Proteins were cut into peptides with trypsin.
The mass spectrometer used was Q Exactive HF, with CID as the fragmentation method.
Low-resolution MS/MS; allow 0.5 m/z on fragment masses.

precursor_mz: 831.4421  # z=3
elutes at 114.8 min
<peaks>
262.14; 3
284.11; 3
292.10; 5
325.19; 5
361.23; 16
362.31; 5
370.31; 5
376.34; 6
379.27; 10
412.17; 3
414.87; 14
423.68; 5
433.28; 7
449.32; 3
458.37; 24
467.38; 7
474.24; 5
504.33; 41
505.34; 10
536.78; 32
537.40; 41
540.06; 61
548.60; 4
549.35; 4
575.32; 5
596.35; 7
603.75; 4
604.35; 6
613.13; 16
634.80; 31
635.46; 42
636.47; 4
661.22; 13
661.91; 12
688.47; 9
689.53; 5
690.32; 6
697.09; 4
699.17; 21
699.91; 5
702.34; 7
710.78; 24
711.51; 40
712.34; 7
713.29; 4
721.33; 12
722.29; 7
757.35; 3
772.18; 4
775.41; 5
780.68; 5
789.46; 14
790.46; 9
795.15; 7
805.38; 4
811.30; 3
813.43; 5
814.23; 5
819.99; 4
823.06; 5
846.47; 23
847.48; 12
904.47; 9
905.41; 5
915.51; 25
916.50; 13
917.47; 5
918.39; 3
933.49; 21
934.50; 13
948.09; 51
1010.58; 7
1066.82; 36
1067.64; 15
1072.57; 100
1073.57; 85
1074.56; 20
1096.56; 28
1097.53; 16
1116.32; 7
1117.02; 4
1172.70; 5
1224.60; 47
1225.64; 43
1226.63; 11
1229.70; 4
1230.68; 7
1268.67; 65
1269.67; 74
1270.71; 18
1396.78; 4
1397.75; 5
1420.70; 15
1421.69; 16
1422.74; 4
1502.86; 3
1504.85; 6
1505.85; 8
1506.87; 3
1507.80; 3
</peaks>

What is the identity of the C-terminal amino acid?
Arginine (R).

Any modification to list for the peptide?
Modified: yes (a TMTpro tag on the N-terminus).

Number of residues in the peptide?
The peptide has 21 residues.

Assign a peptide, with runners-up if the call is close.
{"[+304.2071]-AQPSSASYQPVPADPFAIVSR": "99%"}

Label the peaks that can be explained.
y2	262.14
y3	361.23
y3+i	362.31
b1	376.34
y4	474.24
b2	504.33
b2+i	505.34
y10^2	536.78
y12^2	634.80
b10^2	661.22
b4	688.47
b4+i	689.53
y13^2	699.17
b11^2	710.78
b5	775.41
y7	789.46
b6	846.47
b6+i	847.48
y8	904.47
y8+i	905.41
b7-H2O	915.51
b7	933.49
b7+i	934.50
b18^2	1066.82
y10	1072.57
y10+i	1073.57
b8	1096.56
b8+i	1097.53
b9	1224.60
b9+i	1225.64
y12	1268.67
y13	1396.78
b11	1420.70
b11+i	1421.69

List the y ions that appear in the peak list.
y2, y3, y4, y7, y8, y10, y12 and y13.

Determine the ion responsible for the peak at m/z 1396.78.
mz=1396.78; ion=y13; description=the last 13 residues (QPVPADPFAIVSR), charge 1+

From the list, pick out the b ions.
b1, b2, b4, b5, b6, b7, b8, b9, b10, b11 and b18.

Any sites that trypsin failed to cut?
There are none.